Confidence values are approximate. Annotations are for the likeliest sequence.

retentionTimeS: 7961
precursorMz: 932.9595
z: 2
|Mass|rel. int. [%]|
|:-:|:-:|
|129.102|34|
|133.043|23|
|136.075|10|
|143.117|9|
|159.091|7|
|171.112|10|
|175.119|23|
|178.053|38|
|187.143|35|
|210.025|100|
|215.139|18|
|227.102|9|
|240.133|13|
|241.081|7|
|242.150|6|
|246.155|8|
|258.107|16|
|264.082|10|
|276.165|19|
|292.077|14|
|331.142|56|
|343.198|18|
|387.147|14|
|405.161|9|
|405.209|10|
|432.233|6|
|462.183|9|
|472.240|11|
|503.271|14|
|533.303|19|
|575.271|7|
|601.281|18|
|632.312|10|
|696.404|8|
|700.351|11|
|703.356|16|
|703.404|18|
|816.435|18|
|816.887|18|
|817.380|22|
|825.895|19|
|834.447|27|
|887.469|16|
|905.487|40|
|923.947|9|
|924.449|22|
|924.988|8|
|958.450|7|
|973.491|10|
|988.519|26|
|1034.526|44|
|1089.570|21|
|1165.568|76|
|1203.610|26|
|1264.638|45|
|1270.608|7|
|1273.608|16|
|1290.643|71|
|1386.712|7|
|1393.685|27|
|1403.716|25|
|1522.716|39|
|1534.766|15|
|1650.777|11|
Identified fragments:
| m/z | ion |
|---|---|
| 175.119 | y1 |
| 276.165 | y2 |
| 405.209 | y3 |
| 533.303 | y4 |
| 703.404 | y6 |
| 834.447 | y7 |
| 905.487 | y8 |
| 1034.526 | y9 |
| 1165.568 | y10 |
| 1264.638 | y11 |
| 1393.685 | y12 |
| 1522.716 | y13 |
| 1650.777 | y14 |
| 825.895 | y14(2+) |
| 215.139 | b2 |
| 343.198 | b3 |
| 472.240 | b4 |
| 601.281 | b5 |
| 700.351 | b6 |
| 816.435 | y7-H2O |
| 887.469 | y8-H2O |
| 816.887 | y14-H2O(2+) |
| 817.380 | y14-NH3(2+) |
| 187.143 | a2 |
| 923.947 | p-H2O(2+) |
| 924.449 | p-NH3(2+) |
| 143.117 | int GI-CO |
| 171.112 | int GI |
| 242.150 | int LQ |
| 258.107 | int QE |
| 387.147 | int QEE |
Match: TLQEEVMEAMGIKETR [99%]
Chemical formula: C77H133N21O28S2 | Theoretical neutral mass: 1863.9070 Da | Precursor error: -1.4 ppm | Backbone bonds with an ion: 13 of 15 | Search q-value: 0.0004 | Organism: Homo sapiens | Residues the ladder does not order: T1-L2, G11-I12

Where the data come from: The study covers Homo sapiens and Mus musculus. Proteins were proteolysed with trypsin. Spectrometer: Q Exactive.